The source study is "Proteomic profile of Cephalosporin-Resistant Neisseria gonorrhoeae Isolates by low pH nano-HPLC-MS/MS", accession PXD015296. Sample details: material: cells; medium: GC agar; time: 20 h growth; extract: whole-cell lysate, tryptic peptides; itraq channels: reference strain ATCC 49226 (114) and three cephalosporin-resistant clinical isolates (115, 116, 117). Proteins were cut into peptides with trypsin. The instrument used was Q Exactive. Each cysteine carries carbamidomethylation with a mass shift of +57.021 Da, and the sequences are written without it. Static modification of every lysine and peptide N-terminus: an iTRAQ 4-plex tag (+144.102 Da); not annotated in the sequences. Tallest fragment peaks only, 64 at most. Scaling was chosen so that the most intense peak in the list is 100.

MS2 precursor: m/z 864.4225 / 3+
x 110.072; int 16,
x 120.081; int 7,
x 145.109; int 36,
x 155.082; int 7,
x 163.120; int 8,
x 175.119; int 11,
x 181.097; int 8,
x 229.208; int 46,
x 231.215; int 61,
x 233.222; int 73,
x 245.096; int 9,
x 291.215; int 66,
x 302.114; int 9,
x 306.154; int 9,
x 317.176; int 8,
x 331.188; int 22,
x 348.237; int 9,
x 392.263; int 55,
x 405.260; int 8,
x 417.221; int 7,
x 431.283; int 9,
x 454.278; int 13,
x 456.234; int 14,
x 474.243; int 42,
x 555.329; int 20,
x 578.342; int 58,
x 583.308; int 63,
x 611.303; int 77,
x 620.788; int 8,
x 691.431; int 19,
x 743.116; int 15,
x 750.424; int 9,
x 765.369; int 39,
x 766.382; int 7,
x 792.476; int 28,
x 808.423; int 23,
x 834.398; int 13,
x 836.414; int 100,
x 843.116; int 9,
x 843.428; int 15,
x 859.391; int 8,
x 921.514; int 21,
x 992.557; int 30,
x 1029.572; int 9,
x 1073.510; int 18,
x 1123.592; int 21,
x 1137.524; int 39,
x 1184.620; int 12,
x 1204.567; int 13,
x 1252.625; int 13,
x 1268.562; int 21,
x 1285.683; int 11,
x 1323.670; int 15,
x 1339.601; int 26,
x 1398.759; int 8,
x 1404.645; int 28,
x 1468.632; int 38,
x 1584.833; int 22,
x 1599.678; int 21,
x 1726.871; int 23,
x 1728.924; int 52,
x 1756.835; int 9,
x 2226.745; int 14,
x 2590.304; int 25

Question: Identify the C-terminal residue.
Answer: K = lysine.

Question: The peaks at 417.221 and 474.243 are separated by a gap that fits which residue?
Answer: The step is 57.022; glycine (G) has residue mass 57.021 and matches it.

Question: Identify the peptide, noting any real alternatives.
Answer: ANSGHPGAPM(ox)GMAEMAETLWTK
ID confidence: fairly high, 85%

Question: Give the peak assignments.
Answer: {"110.07": "imm(H)", "145.11": "tag ion", "155.08": "int(PG)", "245.10": "int(PM(ox))", "291.22": "y1", "302.11": "int(PM(ox)G)", "306.15": "b5++", "392.26": "y2", "417.22": "b3", "456.23": "b4-H2O", "474.24": "b4", "578.34": "y3", "583.31": "a5", "611.30": "b5", "691.43": "y4", "765.37": "b7", "792.48": "y5", "808.42": "a8", "836.41": "b8", "921.51": "y6", "992.56": "y7", "1123.59": "y8", "1137.52": "b11", "1204.57": "b12-CH4SO", "1252.63": "y9", "1268.56": "b12", "1323.67": "y10", "1339.60": "b13", "1404.65": "b14-CH4SO", "1468.63": "b14", "1599.68": "b15"}
Apparently also in the isolation window: WITSDSIQVTYK (2+), giving y2 454.28, y3 555.33, y9 1184.62, y10 1285.68, y11 1398.76